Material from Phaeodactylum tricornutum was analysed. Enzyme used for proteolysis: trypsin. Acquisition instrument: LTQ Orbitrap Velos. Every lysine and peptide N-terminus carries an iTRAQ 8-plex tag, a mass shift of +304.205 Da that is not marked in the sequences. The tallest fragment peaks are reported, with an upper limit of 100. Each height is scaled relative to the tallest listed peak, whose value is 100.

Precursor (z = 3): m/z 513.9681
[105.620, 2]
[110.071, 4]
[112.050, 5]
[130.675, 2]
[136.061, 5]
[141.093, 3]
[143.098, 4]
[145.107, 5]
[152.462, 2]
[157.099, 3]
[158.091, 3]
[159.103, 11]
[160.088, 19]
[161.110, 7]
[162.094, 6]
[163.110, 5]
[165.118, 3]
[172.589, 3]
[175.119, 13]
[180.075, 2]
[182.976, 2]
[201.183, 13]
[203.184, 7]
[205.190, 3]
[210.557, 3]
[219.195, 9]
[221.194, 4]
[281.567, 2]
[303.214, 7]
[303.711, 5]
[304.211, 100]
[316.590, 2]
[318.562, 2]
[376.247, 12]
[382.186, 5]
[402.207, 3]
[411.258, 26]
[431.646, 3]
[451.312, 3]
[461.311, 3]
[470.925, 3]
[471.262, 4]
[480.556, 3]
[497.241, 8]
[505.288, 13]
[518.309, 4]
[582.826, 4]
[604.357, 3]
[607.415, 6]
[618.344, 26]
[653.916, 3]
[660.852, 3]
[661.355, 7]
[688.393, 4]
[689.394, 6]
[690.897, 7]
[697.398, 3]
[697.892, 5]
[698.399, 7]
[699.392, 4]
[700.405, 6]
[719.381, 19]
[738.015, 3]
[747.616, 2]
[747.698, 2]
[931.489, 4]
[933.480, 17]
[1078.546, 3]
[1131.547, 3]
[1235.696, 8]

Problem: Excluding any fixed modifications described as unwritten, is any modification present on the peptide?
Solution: No, none.

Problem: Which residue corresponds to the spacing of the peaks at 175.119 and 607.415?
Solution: Difference 432.296, in line with lysine (K) with an iTRAQ 8-plex tag (residue mass 432.300).

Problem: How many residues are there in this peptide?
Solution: Length: 8 residues.

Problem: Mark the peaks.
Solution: 175.119 y1, 607.415 y2, 304.211 y2^2, 411.258 y4^2, 518.309 y6^2, 582.826 y7^2, 376.247 b1, 505.288 b2, 604.357 b3, 719.381 b4, 933.480 b6, 158.091 y1-NH3

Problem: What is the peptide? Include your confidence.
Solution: AEVDVDKR [high]

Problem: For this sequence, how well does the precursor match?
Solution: Compared with the calculated m/z (513.9699), the error amounts to -3.4 ppm.

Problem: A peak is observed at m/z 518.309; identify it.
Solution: The peak at m/z 518.309 belongs to y6^2, i.e. the last 6 residues (VDVDKR), charge 2+.

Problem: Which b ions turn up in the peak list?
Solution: b1, b2, b3, b4 and b6.